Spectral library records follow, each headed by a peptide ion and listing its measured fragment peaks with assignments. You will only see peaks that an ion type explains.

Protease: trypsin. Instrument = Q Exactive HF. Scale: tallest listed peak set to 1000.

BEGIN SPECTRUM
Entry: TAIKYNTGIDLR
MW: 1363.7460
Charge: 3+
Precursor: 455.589
Mass	rel_int	Ion
136.076	696	imm. Y
145.097	872	a2
158.094	35	y1-NH3
173.092	322	b2
175.119	144	y1
242.187	99	int(IK)
271.179	54	y2-NH3
288.203	1000	y2
292.165	41	int(KY)
403.230	286	y3
516.316	94	y4
540.294	174	y9^2
573.336	316	y5
596.841	38	y10^2
674.381	140	y6
770.413	37	y7-H2O
771.406	34	y7-NH3
788.425	228	y7
933.484	40	y8-H2O
934.471	96	y8-NH3
951.490	470	y8
1079.594	46	y9
END SPECTRUM
Probability: 99%

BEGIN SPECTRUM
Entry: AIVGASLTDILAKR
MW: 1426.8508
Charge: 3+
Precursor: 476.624
Mass	rel_int	Ion
157.133	1000	a2
175.120	297	y1
185.128	404	b2
216.099	149	int(GAS)
315.170	118	int(VGAS)
374.253	165	y3
487.336	203	y4
508.812	171	y9^2
564.328	146	y11-NH3^2
600.413	169	y5
622.377	153	y12^2
715.448	350	y6
816.503	650	y7
929.588	223	y8
1016.607	157	y9
1087.656	113	y10
END SPECTRUM
Probability: 99%

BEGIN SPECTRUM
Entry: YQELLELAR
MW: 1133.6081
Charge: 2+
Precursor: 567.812
Mass	rel_int	Ion
136.076	1000	imm. Y
158.092	44	y1-NH3
175.119	237	y1
275.103	85	b2-NH3
292.130	184	b2
359.238	92	y3
421.171	48	b3
477.276	79	y8-H2O^2
488.282	104	y4
601.368	178	y5
714.444	195	y6
825.483	55	y7-H2O
843.493	593	y7
954.526	171	y8-NH3
END SPECTRUM
Probability: 99%

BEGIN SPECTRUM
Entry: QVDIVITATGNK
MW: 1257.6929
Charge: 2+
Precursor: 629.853
Mass	rel_int	Ion
129.102	1000	y1-H2O
130.087	161	y1-NH3
147.113	287	y1
200.139	936	a2
201.124	356	int(DI-CO)
210.124	228	b2-H2O
211.109	170	b2-NH3
228.135	366	b2
229.117	125	int(DI)
244.133	125	y2-NH3
261.156	131	y2
318.178	352	y3
325.151	372	b3-H2O
326.138	244	b3-NH3
328.187	223	int(VDI)
343.161	329	b3
419.227	499	y4
438.237	174	b4-H2O
439.219	279	b4-NH3
490.263	363	y5
538.288	168	b5-NH3
591.307	748	y6
620.851	396	precursor-H2O^2
704.394	923	y7
803.462	922	y8
916.532	292	y9
1031.569	770	y10
END SPECTRUM
Probability: 99%